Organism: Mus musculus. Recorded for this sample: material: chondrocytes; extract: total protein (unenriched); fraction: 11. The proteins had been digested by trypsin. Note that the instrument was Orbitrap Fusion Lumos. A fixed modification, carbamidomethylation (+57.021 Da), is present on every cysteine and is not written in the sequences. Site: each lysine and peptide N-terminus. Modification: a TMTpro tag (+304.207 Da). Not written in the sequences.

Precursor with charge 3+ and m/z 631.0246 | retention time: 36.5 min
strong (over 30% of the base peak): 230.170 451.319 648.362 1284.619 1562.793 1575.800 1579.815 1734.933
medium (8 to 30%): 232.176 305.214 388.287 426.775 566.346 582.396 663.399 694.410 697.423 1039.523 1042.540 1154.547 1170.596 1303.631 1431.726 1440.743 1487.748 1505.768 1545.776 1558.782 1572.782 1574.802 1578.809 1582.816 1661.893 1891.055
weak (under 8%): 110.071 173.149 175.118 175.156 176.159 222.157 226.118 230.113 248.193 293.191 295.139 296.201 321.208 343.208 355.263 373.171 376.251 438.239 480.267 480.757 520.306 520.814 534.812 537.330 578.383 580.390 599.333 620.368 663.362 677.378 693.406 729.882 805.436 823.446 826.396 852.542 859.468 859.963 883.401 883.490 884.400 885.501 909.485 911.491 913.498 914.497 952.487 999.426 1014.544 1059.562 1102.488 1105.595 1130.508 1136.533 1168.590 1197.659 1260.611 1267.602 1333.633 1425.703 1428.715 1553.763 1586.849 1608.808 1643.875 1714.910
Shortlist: {"KDSEEQDK": "99%"}
PTMs: only the fixed ones
Formula: C62[13C]21H138N14[15N]6O28
Theoretical neutral mass: 1890.0516 Da
Precursor error: +0.2 ppm
Cleavages seen: 7 of 7
Protein's organism: Mus musculus
Observed mass: 1890.052 Da
Ion assignments:
305.21	tag ion
426.78	b2++
451.32	y1
534.81	b4++
566.35	y2
599.33	b5++
663.36	b6++
677.38	y3-NH3
694.41	y3
805.44	y4-H2O
823.45	y4
852.54	b2
952.49	y5
1039.52	y6
1136.53	y7-H2O
1154.55	y7
1197.66	b5
1440.74	b7
1891.06	prec